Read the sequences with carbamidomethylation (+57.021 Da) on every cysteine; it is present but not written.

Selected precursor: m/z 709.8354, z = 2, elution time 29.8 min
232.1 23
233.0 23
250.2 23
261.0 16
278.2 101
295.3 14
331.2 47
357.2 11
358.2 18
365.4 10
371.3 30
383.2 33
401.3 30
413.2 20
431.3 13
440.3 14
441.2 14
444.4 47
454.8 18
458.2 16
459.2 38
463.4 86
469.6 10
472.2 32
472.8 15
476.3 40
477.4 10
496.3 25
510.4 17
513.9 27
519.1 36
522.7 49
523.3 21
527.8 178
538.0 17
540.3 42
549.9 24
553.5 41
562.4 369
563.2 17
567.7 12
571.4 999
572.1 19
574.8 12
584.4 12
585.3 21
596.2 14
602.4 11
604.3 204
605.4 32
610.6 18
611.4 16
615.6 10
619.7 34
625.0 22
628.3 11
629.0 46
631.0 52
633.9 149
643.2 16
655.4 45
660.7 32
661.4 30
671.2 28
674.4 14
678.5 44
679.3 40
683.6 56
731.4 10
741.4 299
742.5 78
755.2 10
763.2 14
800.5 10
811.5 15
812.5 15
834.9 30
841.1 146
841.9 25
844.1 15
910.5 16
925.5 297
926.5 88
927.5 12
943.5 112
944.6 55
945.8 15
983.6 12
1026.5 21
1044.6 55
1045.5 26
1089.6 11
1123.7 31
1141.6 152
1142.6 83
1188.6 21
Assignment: YNPTW(ox)HCIVGR [90%]
Modified residues: oxidation on W5
Chemical formula: C63H91N19O17S
Monoisotopic mass: 1417.6561 Da
Explained intensity: 61%
Backbone bonds with an ion: 8 of 10
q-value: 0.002
Precursor neutral mass: 1417.656 Da
Marked peaks: 232.1 y2 | 250.2 a2 | 278.2 b2 | 331.2 y3 | 371.3 y6++ | 444.4 y4 | 459.2 b4-NH3 | 476.3 b4 | 477.4 b4 isotope | 562.4 y9-H2O++ | 571.4 y9++ | 604.3 y5 | 605.4 y5 isotope | 678.5 b5 | 741.4 y6 | 742.5 y6 isotope | 925.5 y7-H2O | 943.5 y7 | 944.6 y7 isotope | 1026.5 y8-H2O | 1044.6 y8 | 1045.5 y8 isotope | 1123.7 y9-H2O | 1141.6 y9 | 1142.6 y9 isotope

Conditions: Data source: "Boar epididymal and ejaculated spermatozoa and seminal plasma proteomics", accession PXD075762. The origin of the sample is Sus scrofa domesticus. Conditions of this sample: strain: Pietrain; material: ejaculated spermatozoa; health: mature fertile; fraction: gel band 19; extract: SDS extraction, SDS-PAGE in-gel tryptic digest. Digestion was done with trypsin. Fragment spectra were generated by CID and measured on LTQ Orbitrap Velos. Expect fragment mass errors of up to 0.5 m/z.